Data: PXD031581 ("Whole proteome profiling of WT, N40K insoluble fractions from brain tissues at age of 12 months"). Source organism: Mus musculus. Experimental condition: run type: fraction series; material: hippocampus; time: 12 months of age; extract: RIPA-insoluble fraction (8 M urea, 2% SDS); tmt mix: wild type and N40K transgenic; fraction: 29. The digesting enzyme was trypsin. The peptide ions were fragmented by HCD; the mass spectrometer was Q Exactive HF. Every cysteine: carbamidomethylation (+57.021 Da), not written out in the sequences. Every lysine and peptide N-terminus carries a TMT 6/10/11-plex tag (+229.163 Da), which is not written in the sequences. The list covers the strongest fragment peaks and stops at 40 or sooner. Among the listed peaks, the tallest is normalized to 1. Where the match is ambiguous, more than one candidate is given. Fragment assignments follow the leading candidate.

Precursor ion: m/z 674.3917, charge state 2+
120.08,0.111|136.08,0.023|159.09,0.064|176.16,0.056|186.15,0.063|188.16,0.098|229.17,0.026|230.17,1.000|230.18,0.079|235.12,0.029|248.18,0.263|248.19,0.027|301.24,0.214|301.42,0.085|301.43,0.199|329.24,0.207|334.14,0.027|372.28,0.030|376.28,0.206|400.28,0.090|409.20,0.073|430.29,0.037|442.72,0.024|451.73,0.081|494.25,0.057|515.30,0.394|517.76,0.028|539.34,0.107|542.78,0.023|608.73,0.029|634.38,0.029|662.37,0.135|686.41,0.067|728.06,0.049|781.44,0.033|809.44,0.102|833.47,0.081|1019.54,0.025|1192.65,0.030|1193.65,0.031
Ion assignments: 376.28 -> y1 +K; 539.34 -> y2 +Y; 686.41 -> y3 +F; 833.47 -> y4 +F; 1019.54 -> y6 +AD; 329.24 -> b1 +V; 400.28 -> b2 +A; 515.30 -> b3 +D; 662.37 -> b4 +F; 809.44 -> b5 +F; 301.24 -> a1; 372.28 -> a2; 634.38 -> a4; 781.44 -> a5; 334.14 -> internal ADF; 120.08 -> immonium F; 136.08 -> immonium Y; 230.17 -> intact tag
Candidate: VADFFYK - 0.99
Modified residues: only the fixed ones
Calculated monoisotopic mass: 1346.7640 Da
Precursor error: +3.6 ppm
Taxon: Mus musculus
Neutral mass: 1346.769 Da
Order not shown by the fragments: none